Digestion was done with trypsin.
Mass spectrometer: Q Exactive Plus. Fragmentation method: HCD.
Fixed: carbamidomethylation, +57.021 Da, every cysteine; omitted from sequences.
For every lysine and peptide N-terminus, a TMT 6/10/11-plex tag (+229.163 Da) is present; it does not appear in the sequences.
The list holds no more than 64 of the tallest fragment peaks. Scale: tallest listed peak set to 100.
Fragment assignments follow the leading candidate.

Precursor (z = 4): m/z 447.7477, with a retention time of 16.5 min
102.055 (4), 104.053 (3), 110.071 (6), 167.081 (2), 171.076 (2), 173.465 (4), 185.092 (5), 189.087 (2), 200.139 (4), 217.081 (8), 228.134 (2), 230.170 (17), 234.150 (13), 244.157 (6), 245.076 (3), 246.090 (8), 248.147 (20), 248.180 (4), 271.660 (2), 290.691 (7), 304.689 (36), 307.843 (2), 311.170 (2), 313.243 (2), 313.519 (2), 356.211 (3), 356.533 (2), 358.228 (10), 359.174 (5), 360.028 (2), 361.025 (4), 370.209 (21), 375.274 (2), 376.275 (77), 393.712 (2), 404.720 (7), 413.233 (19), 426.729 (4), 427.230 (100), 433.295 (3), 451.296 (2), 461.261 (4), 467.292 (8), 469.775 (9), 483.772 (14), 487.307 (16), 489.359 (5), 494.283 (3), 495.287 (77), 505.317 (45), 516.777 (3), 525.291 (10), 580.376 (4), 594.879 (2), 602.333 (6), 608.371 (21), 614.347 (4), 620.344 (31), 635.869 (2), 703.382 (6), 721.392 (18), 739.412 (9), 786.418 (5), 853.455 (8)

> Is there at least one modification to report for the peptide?
No, there is none to report.

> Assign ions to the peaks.
376.275 y1 +K, 505.317 y2 +E, 620.344 y3 +D, 721.392 y4 +T, 525.291 y7^2 +NIT, 358.228 b2 +AG, 495.287 b3 +H, 248.147 b3^2, 608.371 b4 +I, 304.689 b4^2, 739.412 b5 +M, 370.209 b5^2, 853.455 b6 +N, 427.230 b6^2, 483.772 b7^2 +I, 487.307 y2-18, 244.157 y2-18^2, 602.333 y3-18, 703.382 y4-18, 516.777 y7-17^2, 467.292 a3, 580.376 a4, 189.087 internal TD-28, 200.139 internal NI-28, 217.081 internal TD, 228.134 internal NI, 245.076 internal DE, 246.090 internal MN, 359.174 internal IMN, 102.055 imm. E, 104.053 imm. M, 110.071 imm. H, 230.170 whole tag

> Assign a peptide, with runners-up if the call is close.
AGHIMNITTDEK
Reliability: 99%
Close rivals: none found

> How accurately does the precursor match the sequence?
Theory gives m/z 447.7486; the error is then -2.0 ppm.

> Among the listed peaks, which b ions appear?
b2, b3, b4, b5, b6 and b7.

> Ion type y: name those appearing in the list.
y1, y2, y3, y4 and y7.